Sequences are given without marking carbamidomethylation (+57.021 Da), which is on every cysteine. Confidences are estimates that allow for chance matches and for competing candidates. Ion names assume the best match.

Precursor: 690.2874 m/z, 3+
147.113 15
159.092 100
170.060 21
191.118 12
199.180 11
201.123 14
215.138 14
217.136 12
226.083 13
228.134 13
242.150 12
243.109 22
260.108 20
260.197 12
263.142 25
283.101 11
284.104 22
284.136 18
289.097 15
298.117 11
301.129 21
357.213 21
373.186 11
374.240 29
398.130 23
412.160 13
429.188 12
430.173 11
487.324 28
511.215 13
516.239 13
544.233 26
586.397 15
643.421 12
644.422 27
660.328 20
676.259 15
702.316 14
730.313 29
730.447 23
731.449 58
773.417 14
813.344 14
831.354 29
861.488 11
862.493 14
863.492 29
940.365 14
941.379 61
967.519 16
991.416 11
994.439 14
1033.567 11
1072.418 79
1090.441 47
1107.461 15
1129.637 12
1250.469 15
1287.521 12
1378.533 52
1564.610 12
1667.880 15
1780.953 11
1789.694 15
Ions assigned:
- 159.092: immonium W
- 260.108: b2
- 263.142: y2
- 429.188: internal-QWN
- 516.239: a4
- 544.233: b4
- 702.316: a5
- 730.313: b5
- 813.344: b6-H2O
- 831.354: b6
- 1072.418: b9-H2O
- 1090.441: b9
- 1250.469: b10
- 1378.533: b11
- 1564.610: b12
- 1789.694: b14-NH3
Suggested sequence: VCFHWTSGDCQWNQMI [99%]
Modified residues: only the fixed ones
Error: +0.7 ppm
Explained intensity: 37%
Bond coverage: 9 of 15
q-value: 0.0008

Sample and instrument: The sample material stems from Nematostella vectensis. The proteins underwent trypsin digestion. The instrument was Q Exactive. These are deconvoluted peaks, so an ion of higher charge, the precursor included, can appear at its 1+ m/z.